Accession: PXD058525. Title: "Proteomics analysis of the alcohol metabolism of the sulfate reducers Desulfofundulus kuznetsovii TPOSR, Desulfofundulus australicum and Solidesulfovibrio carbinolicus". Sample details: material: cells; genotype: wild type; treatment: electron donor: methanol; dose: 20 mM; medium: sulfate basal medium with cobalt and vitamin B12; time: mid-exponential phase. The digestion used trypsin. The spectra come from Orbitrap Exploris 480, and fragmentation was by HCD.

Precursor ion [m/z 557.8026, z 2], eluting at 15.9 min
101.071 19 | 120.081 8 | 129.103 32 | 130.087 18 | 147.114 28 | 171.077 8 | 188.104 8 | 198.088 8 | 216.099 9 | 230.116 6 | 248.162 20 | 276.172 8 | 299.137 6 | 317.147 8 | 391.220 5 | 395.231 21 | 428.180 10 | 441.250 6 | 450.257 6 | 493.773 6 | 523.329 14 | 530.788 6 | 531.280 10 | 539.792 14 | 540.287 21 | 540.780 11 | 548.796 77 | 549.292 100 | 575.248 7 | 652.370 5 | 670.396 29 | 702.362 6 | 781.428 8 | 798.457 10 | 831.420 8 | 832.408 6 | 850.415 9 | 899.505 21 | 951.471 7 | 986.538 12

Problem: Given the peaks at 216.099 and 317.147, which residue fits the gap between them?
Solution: The residue matching the gap of 101.048 is threonine (T), residue mass 101.048.

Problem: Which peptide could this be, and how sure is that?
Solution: {"QSTQFKFTK": 0.99}

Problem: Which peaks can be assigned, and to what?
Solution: 101.071 [a1], 120.081 [immonium F], 129.103 [y1-H2O], 130.087 [y1-NH3], 147.114 [y1], 188.104 [a2], 198.088 [b2-H2O], 216.099 [b2], 230.116 [int(TQ)], 248.162 [y2], 276.172 [int(FK)], 299.137 [b3-H2O], 317.147 [b3], 391.220 [y6-NH3²⁺], 395.231 [y3], 428.180 [b4-NH3], 441.250 [y7-H2O²⁺], 450.257 [y7²⁺], 493.773 [y8²⁺], 523.329 [y4], 548.796 [prec-H2O²⁺], 549.292 [prec-NH3²⁺], 575.248 [b5-NH3], 670.396 [y5], 702.362 [b6-H2O], 781.428 [y6-NH3], 798.457 [y6], 850.415 [b7-NH3], 899.505 [y7], 951.471 [b8-NH3], 986.538 [y8]

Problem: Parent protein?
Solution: Dissimilatory-type sulfite reductase subunit beta (dsrB, A0A4P6HUH6, Solidesulfovibrio carbinolicus), residues 375 to 383.